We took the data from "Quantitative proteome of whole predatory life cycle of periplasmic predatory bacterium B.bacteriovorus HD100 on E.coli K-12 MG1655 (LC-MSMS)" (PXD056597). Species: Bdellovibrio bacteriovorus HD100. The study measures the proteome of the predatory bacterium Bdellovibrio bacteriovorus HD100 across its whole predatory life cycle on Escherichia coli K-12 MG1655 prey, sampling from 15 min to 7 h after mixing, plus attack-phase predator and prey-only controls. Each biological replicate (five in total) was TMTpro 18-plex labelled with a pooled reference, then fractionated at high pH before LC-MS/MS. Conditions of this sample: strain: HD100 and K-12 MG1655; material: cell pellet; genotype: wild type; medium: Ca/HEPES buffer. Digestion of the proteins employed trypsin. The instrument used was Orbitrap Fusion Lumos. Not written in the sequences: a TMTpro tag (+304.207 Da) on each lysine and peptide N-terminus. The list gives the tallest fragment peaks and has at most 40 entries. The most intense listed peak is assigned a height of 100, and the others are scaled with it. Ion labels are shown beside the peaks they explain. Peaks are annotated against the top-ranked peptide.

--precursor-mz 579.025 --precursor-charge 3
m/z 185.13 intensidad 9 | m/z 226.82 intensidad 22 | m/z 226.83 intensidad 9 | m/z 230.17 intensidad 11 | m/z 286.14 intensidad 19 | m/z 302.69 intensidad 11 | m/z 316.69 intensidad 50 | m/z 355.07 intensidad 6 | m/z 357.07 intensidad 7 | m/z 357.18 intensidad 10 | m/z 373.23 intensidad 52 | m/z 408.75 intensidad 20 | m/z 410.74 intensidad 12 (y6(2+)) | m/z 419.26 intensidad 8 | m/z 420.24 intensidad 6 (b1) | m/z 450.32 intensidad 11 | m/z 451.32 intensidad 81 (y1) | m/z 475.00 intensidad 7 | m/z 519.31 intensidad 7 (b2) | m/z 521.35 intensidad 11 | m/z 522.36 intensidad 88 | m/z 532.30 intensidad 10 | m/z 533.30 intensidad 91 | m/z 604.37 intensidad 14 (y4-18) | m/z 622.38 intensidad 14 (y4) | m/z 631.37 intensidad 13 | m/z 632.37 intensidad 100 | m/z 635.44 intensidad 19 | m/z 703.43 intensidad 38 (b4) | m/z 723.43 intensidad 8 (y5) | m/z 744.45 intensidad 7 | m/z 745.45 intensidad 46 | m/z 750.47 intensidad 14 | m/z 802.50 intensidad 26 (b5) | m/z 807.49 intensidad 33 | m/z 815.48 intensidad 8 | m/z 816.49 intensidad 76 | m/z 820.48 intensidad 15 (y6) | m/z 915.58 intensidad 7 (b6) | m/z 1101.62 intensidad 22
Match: DVLAVLPTGGGK
ID confidence: 99%
Modifications: only the fixed ones
Elemental formula: C66[13C]14H137N15[15N]4O22
Calculated monoisotopic mass: 1734.0537 Da
Share of listed intensity explained: 22%
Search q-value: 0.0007
From protein: ATP-dependent DNA helicase RecQ (recQ, Q6MIE9)
Protein positions: 42-53
Stretches of unproven order: L3-A4